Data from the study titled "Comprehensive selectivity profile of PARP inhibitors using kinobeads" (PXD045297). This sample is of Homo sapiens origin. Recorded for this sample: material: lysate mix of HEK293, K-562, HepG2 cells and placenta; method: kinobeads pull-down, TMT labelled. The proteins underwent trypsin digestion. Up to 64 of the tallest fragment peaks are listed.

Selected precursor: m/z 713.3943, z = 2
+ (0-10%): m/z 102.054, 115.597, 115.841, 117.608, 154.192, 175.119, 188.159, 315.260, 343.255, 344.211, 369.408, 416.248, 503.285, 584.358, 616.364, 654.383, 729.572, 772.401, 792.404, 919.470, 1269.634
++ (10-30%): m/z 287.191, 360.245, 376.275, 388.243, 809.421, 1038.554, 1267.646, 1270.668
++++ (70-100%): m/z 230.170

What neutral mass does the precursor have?
The m/z less the proton mass (1.00728), all multiplied by 2, is 1424.774 Da.

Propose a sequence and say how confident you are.
[+229.1629]-GTPSAEFMK[+229.1629], probability 99%

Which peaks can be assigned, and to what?
102.05: immonium E, 230.17: tag ion, 287.19: b1, 360.25: a2, 376.28: y1, 388.24: b2, 654.38: y3, 772.40: b6, 919.47: b7, 1038.55: y7

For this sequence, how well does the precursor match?
Using the theoretical m/z of 713.3942, one obtains an error of +0.1 ppm.

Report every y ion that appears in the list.
y1, y3 and y7.

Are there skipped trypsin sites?
There are none.